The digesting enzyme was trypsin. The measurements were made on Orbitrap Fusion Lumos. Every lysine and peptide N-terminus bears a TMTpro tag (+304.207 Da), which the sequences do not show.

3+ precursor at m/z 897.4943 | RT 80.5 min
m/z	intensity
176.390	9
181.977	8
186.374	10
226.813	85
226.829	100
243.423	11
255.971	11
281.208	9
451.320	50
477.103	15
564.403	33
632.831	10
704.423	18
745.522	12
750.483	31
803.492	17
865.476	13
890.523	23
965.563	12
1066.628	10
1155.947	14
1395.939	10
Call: TALNVSGSM(ox)TAGTLTSQWLK, 90%
PTMs: oxidation on M9; Monoisotopic mass: 2689.4606 Da; Cleavages seen: 8 of 19; Precursor neutral mass: 2689.461 Da; Order not fixed by the main ion series: T1-N4, G7-L14, S16-Q17
Assignments: 451.320 y1; 564.403 y2; 704.423 b4; 750.483 y3; 803.492 b5; 890.523 b6; 965.563 y5; 1066.628 y6